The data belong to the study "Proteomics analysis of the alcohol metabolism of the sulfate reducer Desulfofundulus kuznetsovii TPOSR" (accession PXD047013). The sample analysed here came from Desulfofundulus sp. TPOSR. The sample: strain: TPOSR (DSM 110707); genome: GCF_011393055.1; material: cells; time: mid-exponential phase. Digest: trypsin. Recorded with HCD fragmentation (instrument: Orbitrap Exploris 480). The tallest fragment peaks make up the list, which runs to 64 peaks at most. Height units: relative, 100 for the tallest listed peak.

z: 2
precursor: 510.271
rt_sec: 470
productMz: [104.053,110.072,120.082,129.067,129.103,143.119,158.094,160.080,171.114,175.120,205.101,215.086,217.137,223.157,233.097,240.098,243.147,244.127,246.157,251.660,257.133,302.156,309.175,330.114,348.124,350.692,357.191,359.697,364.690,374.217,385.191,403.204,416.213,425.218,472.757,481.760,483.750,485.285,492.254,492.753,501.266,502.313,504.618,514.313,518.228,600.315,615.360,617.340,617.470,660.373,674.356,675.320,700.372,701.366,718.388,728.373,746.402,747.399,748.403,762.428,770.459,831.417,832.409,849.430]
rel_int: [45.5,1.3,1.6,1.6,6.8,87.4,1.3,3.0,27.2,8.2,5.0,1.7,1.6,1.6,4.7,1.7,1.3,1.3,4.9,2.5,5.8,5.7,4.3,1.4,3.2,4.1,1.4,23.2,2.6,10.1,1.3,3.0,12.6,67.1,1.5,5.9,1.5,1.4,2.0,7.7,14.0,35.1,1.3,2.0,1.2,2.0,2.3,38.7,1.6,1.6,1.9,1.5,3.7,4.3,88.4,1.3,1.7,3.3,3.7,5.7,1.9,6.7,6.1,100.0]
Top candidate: GIMTDKQAR
Match probability: 0.99
Calculated mass: 1018.5230 Da; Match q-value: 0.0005
Assignments:
y(1) 175.120
y(2) 246.157
y(3) 374.217
y(4) 502.313
y(4) 2+ 251.660
y(5) 617.340
y(5) 2+ 309.175
y(6) 718.388
y(6) 2+ 359.697
y(7) 849.430
y(7) 2+ 425.218
y(8) 2+ 481.760
b(2) 171.114
b(3) 302.156
b(4) 403.204
b(5) 518.228
y(1)-NH3 158.094
y(3)-NH3 357.191
y(4)-NH3 485.285
y(4)-NH3 2+ 243.147
y(5)-NH3 600.315
y(6)-H2O 700.372
y(6)-NH3 701.366
y(6)-H2O 2+ 350.692
y(7)-H2O 831.417
y(7)-NH3 832.409
y(7)-H2O 2+ 416.213
y(8)-H2O 2+ 472.757
b(4)-H2O 385.191
a(2) 143.119
precursor-H2O 2+ 501.266
MT-CO internal 205.101
MT-H2O internal 215.086
MT internal 233.097
MTD-H2O internal 330.114
MTD internal 348.124
immonium M 104.053